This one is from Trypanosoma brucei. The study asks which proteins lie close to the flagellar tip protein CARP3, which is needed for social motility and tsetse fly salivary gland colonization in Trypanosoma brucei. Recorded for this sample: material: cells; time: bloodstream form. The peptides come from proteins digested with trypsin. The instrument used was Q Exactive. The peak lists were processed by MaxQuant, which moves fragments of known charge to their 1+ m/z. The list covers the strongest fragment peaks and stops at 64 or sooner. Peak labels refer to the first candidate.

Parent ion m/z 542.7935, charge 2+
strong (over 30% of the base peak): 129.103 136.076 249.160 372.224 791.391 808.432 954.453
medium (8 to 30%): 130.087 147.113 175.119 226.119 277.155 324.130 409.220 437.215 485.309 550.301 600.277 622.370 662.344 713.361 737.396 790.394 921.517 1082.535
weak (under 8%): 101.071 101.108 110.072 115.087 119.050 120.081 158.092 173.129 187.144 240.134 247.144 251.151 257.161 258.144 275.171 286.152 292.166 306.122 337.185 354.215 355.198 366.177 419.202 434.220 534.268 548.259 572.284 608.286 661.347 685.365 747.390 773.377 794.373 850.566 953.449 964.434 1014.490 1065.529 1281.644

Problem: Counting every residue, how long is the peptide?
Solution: Peptide length = 9 residues.

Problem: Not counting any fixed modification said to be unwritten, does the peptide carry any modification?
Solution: None to report.

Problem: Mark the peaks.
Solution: immonium Q = 101.07, immonium K = 101.11, immonium H = 110.07, y1-H2O = 129.10, y1-NH3 = 130.09, immonium Y = 136.08, y1 = 147.11, int. PQ = 226.12, a2 = 249.16, int. HL = 251.15, y2-H2O = 257.16, y2-NH3 = 258.14, y2 = 275.17, b2 = 277.16, int. ADH = 324.13, y3-H2O = 354.22, y3-NH3 = 355.20, int. DHL = 366.18, y3 = 372.22, int. IADH = 437.22, y4 = 485.31, a5 = 572.28, b5 = 600.28, y5 = 622.37, a6 = 685.37, b6 = 713.36, y6 = 737.40, y7 = 808.43, y8 = 921.52

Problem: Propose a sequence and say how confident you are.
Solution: YIADHLPQK (prob. 99%)

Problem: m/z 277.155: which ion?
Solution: The peak at m/z 277.155 comes from b2, that is, the first 2 residues (YI), charge 1+.

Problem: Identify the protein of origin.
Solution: Protein phosphatase 2C, putative (Tb06.28P18.780, Q585N1), residues 65 to 73.

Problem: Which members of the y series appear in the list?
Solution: y1, y2, y3, y4, y5, y6, y7 and y8.

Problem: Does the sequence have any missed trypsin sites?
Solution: Count: 0.